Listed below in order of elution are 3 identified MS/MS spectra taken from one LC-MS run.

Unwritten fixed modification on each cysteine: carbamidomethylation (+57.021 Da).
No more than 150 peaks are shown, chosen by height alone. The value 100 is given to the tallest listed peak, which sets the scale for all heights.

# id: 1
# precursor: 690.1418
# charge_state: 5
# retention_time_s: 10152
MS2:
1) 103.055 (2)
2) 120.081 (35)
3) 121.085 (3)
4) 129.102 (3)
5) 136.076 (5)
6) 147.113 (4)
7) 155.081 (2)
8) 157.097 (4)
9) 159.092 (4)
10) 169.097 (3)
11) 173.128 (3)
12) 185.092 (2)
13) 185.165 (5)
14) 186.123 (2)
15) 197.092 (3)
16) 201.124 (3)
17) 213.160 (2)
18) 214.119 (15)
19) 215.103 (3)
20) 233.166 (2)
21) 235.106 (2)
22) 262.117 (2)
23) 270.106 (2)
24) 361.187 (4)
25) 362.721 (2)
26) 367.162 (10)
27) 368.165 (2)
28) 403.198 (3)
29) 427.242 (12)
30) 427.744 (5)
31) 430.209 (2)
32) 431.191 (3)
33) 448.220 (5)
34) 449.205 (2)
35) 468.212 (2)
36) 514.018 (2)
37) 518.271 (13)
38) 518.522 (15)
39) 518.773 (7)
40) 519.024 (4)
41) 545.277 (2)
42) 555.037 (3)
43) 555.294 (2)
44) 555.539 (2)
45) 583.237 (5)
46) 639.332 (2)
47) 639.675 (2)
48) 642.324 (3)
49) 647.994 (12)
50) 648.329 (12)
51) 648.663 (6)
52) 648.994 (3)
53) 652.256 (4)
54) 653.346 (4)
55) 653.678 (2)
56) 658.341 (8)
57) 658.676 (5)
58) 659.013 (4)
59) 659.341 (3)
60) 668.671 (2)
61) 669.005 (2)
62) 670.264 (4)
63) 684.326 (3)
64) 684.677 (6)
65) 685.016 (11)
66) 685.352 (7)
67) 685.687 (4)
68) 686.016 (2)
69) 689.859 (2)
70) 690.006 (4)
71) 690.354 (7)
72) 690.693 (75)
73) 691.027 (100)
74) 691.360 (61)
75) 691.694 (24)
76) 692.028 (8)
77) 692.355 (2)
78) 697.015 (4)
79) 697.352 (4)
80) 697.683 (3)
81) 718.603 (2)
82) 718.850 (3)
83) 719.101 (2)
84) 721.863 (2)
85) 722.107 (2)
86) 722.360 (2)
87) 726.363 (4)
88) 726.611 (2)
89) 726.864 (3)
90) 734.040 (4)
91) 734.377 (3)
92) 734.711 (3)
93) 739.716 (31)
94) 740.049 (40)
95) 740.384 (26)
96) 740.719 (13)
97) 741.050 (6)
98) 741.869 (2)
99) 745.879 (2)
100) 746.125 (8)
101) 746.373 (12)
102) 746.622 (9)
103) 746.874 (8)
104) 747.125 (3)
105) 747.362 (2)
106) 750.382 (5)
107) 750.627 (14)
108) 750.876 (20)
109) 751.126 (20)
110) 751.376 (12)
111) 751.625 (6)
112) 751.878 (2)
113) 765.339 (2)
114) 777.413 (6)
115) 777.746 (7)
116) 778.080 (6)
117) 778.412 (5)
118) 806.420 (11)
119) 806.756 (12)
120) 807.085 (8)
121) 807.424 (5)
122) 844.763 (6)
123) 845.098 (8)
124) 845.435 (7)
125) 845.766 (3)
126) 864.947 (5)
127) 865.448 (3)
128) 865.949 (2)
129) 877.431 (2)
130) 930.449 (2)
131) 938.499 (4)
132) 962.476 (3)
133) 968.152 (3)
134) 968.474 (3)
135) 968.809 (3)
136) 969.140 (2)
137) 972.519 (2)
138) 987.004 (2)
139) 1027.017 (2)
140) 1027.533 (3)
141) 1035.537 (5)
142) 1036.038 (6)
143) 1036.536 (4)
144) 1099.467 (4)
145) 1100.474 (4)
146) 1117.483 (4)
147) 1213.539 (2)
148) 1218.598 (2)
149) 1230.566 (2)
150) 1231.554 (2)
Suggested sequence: VNFSPPGDTN(deam)SLFPGTWYLERVDEQHRRK
Estimated confidence: 0.98
Other candidates: nothing close
Ion assignments: 120.08: imm F; 121.09: imm F M+1; 129.10: y1-H2O; 136.08: imm Y; 147.11: y1; 159.09: imm W; 186.12: a2; 197.09: b2-NH3; 214.12: b2; 270.11: internal PGD; 361.19: b3; 362.72: y5++; 367.16: internal PPGD; 368.17: internal PPGD M+1; 403.20: internal FPGT; 427.24: y6++; 427.74: y6++ M+1; 430.21: b4-H2O; 431.19: b4-NH3; 448.22: b4; 468.21: internal PPGDT; 545.28: b5; 583.24: internal PPGDTN(deam); 639.33: y14+++; 642.32: b6; 658.34: y15+++; 658.68: y15+++ M+1; 659.01: y15+++ M+2; 659.34: y15+++ M+3; 739.72: y17+++; 740.05: y17+++ M+1; 740.38: y17+++ M+2; 740.72: y17+++ M+3; 777.41: y18+++; 777.75: y18+++ M+1; 778.08: y18+++ M+2; 778.41: y18+++ M+3; 806.42: y19+++; 806.76: y19+++ M+1; 807.09: y19+++ M+2; 807.42: y19+++ M+3; 844.76: y20+++; 845.10: y20+++ M+1; 845.44: y20+++ M+2; 845.77: y20+++ M+3; 968.15: y24+++; 987.00: y15++; 1027.02: y16-NH3++; 1035.54: y16++; 1036.04: y16++ M+1; 1036.54: y16++ M+2; 1099.47: b11-H2O; 1100.47: b11-H2O M+1; 1117.48: b11; 1213.54: b12-NH3; 1230.57: b12

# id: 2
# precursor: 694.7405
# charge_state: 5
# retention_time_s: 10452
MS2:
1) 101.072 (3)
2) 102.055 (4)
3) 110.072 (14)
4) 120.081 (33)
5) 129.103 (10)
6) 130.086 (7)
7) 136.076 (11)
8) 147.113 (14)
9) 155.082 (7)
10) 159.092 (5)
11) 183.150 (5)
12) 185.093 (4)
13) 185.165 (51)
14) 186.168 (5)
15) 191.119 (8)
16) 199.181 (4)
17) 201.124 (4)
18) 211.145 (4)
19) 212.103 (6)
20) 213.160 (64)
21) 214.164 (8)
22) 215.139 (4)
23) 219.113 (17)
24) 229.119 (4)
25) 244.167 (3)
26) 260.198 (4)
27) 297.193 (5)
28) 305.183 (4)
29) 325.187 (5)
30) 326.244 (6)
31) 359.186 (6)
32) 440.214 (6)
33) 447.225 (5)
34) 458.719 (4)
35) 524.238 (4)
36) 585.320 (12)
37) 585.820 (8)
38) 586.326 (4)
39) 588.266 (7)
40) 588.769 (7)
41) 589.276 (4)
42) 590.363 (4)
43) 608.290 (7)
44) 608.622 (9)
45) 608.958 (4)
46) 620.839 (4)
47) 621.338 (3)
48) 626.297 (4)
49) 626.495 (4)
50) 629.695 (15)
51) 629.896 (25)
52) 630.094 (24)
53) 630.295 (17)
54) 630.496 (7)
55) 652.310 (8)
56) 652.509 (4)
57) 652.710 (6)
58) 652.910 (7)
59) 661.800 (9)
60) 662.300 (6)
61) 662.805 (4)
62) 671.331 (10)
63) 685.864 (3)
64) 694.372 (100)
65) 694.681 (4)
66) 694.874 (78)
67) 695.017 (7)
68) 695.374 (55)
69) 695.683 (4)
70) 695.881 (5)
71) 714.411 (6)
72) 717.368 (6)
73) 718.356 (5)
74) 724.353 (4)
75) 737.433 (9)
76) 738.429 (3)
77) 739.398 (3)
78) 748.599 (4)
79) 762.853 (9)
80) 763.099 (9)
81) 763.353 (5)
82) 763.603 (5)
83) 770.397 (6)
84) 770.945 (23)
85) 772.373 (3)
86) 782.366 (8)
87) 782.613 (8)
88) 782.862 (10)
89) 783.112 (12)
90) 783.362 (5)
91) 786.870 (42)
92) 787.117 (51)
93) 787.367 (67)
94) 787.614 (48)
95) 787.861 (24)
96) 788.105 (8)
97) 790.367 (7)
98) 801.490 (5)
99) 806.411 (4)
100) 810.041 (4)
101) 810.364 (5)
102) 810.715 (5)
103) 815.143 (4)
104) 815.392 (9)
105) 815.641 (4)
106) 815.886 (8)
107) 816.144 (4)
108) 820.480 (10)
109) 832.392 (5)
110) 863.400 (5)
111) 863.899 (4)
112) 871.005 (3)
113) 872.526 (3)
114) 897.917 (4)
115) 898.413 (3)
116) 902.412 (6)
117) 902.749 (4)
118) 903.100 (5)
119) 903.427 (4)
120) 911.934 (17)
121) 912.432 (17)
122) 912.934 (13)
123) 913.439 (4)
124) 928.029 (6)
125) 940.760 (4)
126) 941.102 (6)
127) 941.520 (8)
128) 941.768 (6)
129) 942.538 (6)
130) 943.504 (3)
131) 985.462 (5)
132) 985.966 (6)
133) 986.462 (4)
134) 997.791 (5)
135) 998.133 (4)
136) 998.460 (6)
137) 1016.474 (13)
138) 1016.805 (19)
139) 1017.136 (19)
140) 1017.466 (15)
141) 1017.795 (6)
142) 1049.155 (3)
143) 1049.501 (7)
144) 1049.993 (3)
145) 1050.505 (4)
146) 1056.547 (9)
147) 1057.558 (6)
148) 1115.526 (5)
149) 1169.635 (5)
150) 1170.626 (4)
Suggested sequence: LVLPGGIDTHTHMQFPFMGSRSIDDFHQGTK
Estimated confidence: 0.90
Other candidates: nothing close
Ion assignments: 101.07: imm Q; 110.07: imm H; 120.08: imm F; 129.10: y1-H2O; 130.09: y1-NH3; 147.11: y1; 185.17: a2; 186.17: a2 M+1; 212.10: internal PGG; 213.16: b2; 214.16: b2 M+1; 305.18: y3; 325.19: internal LPGG; 326.24: b3; 359.19: y6++; 440.21: internal PGGID; 608.29: y16+++; 608.62: y16+++ M+1; 608.96: y16+++ M+2; 629.70: y28^5; 629.90: y28^5 M+1; 630.09: y28^5 M+2; 630.30: y28^5 M+3; 652.31: y29^5; 652.51: y29^5 M+1; 652.71: y29^5 M+2; 652.91: y29^5 M+3; 717.37: y6; 724.35: y13++; 832.39: y7; 863.40: y15++; 863.90: y15++ M+1; 902.41: y23+++; 902.75: y23+++ M+1; 911.93: y16++; 912.43: y16++ M+1; 912.93: y16++ M+2; 913.44: y16++ M+3; 940.76: y24+++; 941.10: y24+++ M+1; 985.46: y17++; 985.97: y17++ M+1; 986.46: y17++ M+2; 1016.47: y27+++; 1016.81: y27+++ M+1; 1017.14: y27+++ M+2; 1017.47: y27+++ M+3

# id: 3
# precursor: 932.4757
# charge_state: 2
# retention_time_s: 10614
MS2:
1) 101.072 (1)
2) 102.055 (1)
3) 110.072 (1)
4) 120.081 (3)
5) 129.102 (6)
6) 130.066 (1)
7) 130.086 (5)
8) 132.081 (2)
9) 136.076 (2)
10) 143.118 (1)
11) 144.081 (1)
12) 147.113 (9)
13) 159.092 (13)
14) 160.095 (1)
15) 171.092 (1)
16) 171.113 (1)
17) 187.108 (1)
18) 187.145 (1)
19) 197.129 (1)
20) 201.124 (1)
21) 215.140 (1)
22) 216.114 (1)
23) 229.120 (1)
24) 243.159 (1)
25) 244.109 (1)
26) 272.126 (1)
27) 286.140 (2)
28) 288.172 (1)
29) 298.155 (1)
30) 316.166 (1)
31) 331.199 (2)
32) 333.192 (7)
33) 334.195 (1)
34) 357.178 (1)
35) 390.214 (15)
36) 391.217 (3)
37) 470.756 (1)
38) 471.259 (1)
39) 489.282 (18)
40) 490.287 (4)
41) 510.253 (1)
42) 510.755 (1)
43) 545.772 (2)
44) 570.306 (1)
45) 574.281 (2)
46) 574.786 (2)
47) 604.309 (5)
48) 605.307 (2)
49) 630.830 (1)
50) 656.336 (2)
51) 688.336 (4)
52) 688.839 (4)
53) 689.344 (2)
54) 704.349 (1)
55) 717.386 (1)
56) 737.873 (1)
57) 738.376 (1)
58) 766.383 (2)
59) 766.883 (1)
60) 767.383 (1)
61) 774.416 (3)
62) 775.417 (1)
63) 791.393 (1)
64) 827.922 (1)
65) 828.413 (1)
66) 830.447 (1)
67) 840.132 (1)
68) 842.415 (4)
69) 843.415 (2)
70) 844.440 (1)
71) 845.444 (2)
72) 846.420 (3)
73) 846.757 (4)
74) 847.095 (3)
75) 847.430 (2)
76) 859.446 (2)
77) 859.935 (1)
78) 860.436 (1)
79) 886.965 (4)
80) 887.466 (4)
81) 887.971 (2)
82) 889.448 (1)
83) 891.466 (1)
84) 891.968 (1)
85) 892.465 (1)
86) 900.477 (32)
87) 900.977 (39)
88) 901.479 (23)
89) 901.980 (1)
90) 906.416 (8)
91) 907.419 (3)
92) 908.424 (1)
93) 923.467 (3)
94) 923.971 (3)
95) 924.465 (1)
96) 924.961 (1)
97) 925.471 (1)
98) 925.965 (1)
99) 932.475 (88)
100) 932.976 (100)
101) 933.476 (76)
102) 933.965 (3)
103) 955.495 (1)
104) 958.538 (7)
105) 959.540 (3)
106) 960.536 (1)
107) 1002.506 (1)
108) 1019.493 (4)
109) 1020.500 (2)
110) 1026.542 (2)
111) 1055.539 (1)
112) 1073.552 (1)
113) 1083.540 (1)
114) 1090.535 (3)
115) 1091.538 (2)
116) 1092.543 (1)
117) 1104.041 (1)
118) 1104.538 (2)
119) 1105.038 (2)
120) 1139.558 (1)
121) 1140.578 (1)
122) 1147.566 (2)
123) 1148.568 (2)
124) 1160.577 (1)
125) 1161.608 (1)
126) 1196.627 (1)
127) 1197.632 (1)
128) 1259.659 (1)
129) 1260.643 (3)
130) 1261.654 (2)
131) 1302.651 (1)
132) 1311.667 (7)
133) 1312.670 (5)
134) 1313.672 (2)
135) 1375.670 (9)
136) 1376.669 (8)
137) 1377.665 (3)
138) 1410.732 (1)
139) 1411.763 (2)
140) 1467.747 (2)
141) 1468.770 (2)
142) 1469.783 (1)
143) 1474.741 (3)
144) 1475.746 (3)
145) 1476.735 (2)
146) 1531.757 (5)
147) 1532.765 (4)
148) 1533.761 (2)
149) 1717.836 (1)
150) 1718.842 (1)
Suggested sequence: M(ox)GPFRVSDLAGLDVGWK
Estimated confidence: 0.99
Other candidates: nothing close
Ion assignments: 120.08: imm F; 129.10: y1-H2O; 130.09: y1-NH3; 143.12: internal GL-CO; 147.11: y1; 159.09: imm W; 160.10: imm W M+1; 171.11: internal GL; 187.11: internal VS; 201.12: internal DL-CO; 216.11: internal GW-CO; 229.12: internal DL; 244.11: internal GW; 272.13: internal DVG; 286.14: internal GLD; 316.17: y2-NH3; 333.19: y2; 334.20: y2 M+1; 357.18: internal DLAG; 390.21: y3; 391.22: y3 M+1; 471.26: y9-NH3++; 489.28: y4; 490.29: y4 M+1; 510.25: b9++; 510.76: b9++ M+1; 545.77: b10++; 574.28: b11++; 574.79: b11++ M+1; 604.31: y5; 605.31: y5 M+1; 630.83: b12++; 688.34: b13++; 688.84: b13++ M+1; 689.34: b13++ M+2; 704.35: b6; 717.39: y6; 737.87: b14++; 738.38: b14++ M+1; 766.38: b15++; 766.88: b15++ M+1; 767.38: b15++ M+2; 774.42: y7; 775.42: y7 M+1; 791.39: b7; 830.45: y15++; 842.42: b8-CH4SO; 843.42: b8-CH4SO M+1; 845.44: y8; 900.48: p-CH4SO++; 900.98: p-CH4SO++ M+1; 901.48: p-CH4SO++ M+2; 901.98: p-CH4SO++ M+3; 906.42: b8; 907.42: b8 M+1; 908.42: b8 M+2; 923.47: p-H2O++; 923.97: p-H2O++ M+1; 924.47: p-H2O++ M+2; 924.96: p-H2O++ M+3; 932.48: p++; 932.98: p++ M+1; 933.48: p++ M+2; 955.50: b9-CH4SO; 958.54: y9; 959.54: y9 M+1; 960.54: y9 M+2; 1019.49: b9; 1020.50: b9 M+1; 1026.54: b10-CH4SO; 1073.55: y10; 1090.54: b10; 1091.54: b10 M+1; 1092.54: b10 M+2; 1147.57: b11; 1148.57: b11 M+1; 1259.66: y12; 1260.64: b12; 1261.65: b12 M+1; 1311.67: b13-CH4SO; 1312.67: b13-CH4SO M+1; 1313.67: b13-CH4SO M+2; 1375.67: b13; 1376.67: b13 M+1; 1377.67: b13 M+2; 1410.73: b14-CH4SO; 1474.74: b14; 1475.75: b14 M+1; 1531.76: b15; 1532.77: b15 M+1; 1533.76: b15 M+2; 1717.84: b16; 1718.84: b16 M+1

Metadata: organism=Homo sapiens. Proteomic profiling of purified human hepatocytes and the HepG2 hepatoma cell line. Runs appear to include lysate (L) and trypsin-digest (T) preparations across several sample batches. Experimental condition: method: Q Exactive, LC-MS/MS. The sample was digested using trypsin. Which fragmentation method? HCD.